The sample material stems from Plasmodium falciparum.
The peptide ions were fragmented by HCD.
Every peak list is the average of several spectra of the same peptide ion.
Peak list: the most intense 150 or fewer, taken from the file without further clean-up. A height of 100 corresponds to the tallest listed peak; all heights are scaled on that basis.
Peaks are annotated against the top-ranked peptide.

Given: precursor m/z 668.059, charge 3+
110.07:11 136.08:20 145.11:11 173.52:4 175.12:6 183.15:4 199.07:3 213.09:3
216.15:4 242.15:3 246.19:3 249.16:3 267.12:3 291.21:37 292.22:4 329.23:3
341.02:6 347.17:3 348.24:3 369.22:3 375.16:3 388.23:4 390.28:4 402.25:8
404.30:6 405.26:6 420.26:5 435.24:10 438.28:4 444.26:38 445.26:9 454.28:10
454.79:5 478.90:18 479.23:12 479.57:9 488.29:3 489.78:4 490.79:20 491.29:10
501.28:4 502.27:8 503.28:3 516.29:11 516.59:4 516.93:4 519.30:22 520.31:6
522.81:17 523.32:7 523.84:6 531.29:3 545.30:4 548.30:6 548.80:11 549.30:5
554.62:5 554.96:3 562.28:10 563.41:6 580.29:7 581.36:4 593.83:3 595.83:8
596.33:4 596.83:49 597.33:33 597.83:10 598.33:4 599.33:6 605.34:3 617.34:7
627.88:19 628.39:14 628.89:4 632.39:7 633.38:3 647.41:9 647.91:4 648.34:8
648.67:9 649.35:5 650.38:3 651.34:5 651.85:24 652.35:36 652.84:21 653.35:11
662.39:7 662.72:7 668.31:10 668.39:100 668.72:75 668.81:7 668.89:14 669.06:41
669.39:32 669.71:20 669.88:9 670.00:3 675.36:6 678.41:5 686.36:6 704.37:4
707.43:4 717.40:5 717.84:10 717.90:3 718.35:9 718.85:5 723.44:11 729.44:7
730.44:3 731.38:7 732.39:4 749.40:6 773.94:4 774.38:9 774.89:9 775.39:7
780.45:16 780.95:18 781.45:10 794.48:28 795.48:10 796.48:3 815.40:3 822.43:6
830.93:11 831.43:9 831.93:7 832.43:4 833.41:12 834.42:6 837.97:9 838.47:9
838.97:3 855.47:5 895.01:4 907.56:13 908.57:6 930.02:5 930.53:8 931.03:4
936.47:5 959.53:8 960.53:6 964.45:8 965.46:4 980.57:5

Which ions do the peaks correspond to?
y_1 +K[+144.1021] at 291.21; y_2 +K[+144.1021] at 563.41; y_3 +C[+57.0215] at 723.44; y_4 +A at 794.48; y_5 +I at 907.56; y_5(2+) at 454.28; y_6(2+) +H at 522.81; y_8(2+) +PL at 627.88; y_9(2+) +T at 678.41; y_11(2+) +GF at 780.45; b_1 +[+144.1021]-A at 216.15; b_2 +L at 329.23; b_6-17 at 731.38; parent-17(3+) at 662.39; imm. H at 110.07; cleaved tag at 145.11; y_1 13C at 292.22; y_5(2+) 13C at 454.79; y_6(2+) 13C at 523.32; y_8(2+) 13C at 628.39; y_8(2+) 13C2 at 628.89; parent-17(3+) 13C at 662.72; b_6-17 13C at 732.39; y_11(2+) 13C at 780.95; y_11(2+) 13C2 at 781.45; y_4 13C at 795.48; y_4 13C2 at 796.48; y_5 13C at 908.57

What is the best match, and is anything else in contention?
[+144.1021]-ALNGFTPLHIAC[+57.0215]K[+144.1021]K[+144.1021]
Confidence: 99%

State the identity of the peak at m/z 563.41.
Ion: y_2. m/z: 563.41. Corresponds to the last 2 residues (KK), charge 1+.

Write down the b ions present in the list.
b1 and b2.

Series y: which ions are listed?
y1, y2, y3, y4, y5, y6, y8, y9 and y11.